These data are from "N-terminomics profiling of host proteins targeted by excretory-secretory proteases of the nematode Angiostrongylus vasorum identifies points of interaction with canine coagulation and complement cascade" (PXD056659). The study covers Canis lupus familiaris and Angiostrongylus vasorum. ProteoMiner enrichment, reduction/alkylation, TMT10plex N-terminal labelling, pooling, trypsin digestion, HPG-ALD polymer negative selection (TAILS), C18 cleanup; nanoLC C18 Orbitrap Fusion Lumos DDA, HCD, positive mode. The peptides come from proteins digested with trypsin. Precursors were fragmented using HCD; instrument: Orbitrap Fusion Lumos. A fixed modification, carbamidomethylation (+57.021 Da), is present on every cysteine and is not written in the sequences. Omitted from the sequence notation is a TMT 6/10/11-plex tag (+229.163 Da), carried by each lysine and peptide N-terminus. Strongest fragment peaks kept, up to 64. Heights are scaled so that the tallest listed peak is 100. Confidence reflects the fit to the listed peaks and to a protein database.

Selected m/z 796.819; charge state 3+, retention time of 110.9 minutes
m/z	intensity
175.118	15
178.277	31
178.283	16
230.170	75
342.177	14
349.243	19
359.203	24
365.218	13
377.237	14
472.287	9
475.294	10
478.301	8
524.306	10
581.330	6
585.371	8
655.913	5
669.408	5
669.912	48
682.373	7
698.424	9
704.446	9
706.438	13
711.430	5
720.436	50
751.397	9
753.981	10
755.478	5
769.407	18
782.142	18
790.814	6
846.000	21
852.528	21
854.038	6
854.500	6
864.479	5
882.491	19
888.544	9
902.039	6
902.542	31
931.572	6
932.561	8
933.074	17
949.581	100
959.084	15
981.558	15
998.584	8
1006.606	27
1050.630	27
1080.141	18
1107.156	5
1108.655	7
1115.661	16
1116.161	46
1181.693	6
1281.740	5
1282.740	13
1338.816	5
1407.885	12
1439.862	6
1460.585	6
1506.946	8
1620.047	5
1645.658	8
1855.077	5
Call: FFGTSIVKTPPGILLPSR
Assignment confidence: 0.99
PTMs: only the fixed ones | Elemental formula: C108[13C]8H188N24[15N]2O27 | Matched intensity: 75% | Cleavages seen: 16 of 17 | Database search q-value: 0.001 | From protein: Fibrinogen alpha chain (FGA, A0A8I3NBI4) | Residues: 565-582 | Measured neutral mass: 2387.435 Da | Stretches of unproven order: P16-S17
Explained peaks: 175.12 (y1), 230.17 (intact tag), 342.18 (y3-NH3), 349.24 (a1), 359.20 (y3), 365.22 (int. PPGI), 377.24 (b1), 472.29 (y4), 475.29 (y9²⁺), 478.30 (int. PPGIL), 524.31 (b2), 581.33 (b3), 585.37 (y5), 669.91 (b8²⁺), 682.37 (b4), 704.45 (y11²⁺), 711.43 (b9-H2O²⁺), 720.44 (b9²⁺), 751.40 (b5-H2O), 753.98 (y12²⁺), 755.48 (y7), 769.41 (b5), 790.81 (prec-H2O³⁺), 846.00 (b12²⁺), 852.53 (y8), 854.04 (y14²⁺), 854.50 (a6), 864.48 (b6-H2O), 882.49 (b6), 902.54 (b13²⁺), 931.57 (y9-H2O), 932.56 (y9-NH3), 933.07 (y16²⁺), 949.58 (y9), 959.08 (b14²⁺), 981.56 (b7), 1006.61 (y17²⁺), 1050.63 (y10), 1338.82 (b8), 1407.89 (y11), 1439.86 (b9), 1506.95 (y12), 1620.05 (y13)